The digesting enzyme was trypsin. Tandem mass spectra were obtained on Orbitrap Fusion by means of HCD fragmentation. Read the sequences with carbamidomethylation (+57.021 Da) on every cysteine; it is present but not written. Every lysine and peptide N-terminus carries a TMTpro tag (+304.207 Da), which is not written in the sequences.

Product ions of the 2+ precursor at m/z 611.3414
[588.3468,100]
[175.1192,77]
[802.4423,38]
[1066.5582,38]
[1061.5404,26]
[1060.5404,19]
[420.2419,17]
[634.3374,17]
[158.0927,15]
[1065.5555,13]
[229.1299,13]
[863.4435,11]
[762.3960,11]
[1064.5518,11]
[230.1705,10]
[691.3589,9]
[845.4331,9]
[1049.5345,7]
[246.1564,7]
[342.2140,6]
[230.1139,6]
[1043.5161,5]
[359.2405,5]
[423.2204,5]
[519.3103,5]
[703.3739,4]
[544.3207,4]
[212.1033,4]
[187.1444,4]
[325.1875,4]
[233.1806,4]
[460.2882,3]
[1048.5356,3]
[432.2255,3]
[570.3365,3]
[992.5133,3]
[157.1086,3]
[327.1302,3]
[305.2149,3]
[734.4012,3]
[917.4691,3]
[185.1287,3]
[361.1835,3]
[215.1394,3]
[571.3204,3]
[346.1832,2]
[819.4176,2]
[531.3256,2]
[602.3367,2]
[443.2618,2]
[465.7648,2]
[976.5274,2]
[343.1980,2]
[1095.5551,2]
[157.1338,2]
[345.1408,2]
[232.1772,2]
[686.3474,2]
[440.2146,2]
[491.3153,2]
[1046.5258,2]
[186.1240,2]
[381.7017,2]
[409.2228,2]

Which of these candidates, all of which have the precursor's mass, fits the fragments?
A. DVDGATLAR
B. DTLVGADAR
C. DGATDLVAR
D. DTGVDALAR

A, peptide DVDGATLAR.

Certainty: secure
Marked peaks: 588.3468 is y6 | 175.1192 is y1 | 802.4423 is y8 | 420.2419 is b1 | 634.3374 is b3 | 158.0927 is y1-NH3 | 229.1299 is y2-NH3 | 863.4435 is b6 | 762.3960 is b5 | 691.3589 is b4 | 845.4331 is b6-H2O | 246.1564 is y2 | 342.2140 is y3-NH3 | 230.1139 is internal GAT | 359.2405 is y3 | 519.3103 is b2 | 703.3739 is y7 | 212.1033 is internal GAT-H2O | 187.1444 is internal TL-CO | 460.2882 is y4 | 570.3365 is y6-H2O | 157.1086 is y1-H2O | 305.2149 is cleaved tag | 734.4012 is a5 | 185.1287 is internal LA | 215.1394 is internal TL | 571.3204 is y6-NH3 | 531.3256 is y5 | 602.3367 is precursor-H2O^2 | 443.2618 is y4-NH3 | 976.5274 is b7 | 343.1980 is internal GATL | 157.1338 is internal LA-CO | 345.1408 is internal DGAT | 686.3474 is y7-NH3 | 491.3153 is a2